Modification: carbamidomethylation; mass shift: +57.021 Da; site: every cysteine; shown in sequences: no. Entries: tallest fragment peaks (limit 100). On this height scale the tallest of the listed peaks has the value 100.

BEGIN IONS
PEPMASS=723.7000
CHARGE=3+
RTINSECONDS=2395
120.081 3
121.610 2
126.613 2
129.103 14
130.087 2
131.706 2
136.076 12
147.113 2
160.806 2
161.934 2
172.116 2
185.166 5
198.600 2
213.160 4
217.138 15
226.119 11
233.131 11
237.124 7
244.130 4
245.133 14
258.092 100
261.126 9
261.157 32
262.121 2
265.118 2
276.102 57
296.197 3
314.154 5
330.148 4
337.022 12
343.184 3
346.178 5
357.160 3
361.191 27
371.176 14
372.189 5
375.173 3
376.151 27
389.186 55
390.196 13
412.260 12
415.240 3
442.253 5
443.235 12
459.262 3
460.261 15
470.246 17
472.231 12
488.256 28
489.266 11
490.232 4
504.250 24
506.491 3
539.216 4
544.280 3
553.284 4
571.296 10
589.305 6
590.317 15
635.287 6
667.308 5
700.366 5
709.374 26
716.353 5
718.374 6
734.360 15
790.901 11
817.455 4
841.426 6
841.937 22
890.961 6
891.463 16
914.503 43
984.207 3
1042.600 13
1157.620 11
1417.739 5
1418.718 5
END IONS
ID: GSMLVTYPYDKPVQTVENK
Chance of being right: 99%
PTMs: none
Calculated monoisotopic mass: 2168.0824 Da
Precursor mass error: -1.9 ppm
Backbone bonds with an ion: 14 of 18
Protein match: Carboxypeptidase D (CPD, O75976)
Protein's organism: Homo sapiens
Interpreted peaks: 147.113 (y1); 261.157 (y2); 390.196 (y3); 489.266 (y4); 590.317 (y5); 718.374 (y6); 914.503 (y8); 1042.600 (y9); 1157.620 (y10); 1417.739 (y12); 709.374 (y12^2); 790.901 (y13^2); 841.426 (y14^2); 890.961 (y15^2); 276.102 (b3); 389.186 (b4); 488.256 (b5); 589.305 (b6); 129.103 (y1-H2O); 130.087 (y1-NH3); 244.130 (y2-NH3); 372.189 (y3-H2O); 700.366 (y6-H2O); 258.092 (b3-H2O); 371.176 (b4-H2O); 470.246 (b5-H2O); 571.296 (b6-H2O); 734.360 (b7-H2O); 361.191 (a4); 460.261 (a5); 185.166 (int(LV-CO)); 213.160 (int(LV)); 217.138 (int(ML-CO)); 233.131 (int(YP-CO)); 237.124 (int(TY-CO)); 245.133 (int(ML)); 261.126 (int(YP)); 265.118 (int(TY)); 376.151 (int(PYD)); 504.250 (int(PYDK)); 539.216 (int(YPYD)); 136.076 (imm. Y)

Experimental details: organism=Homo sapiens. Fragmentation type: HCD.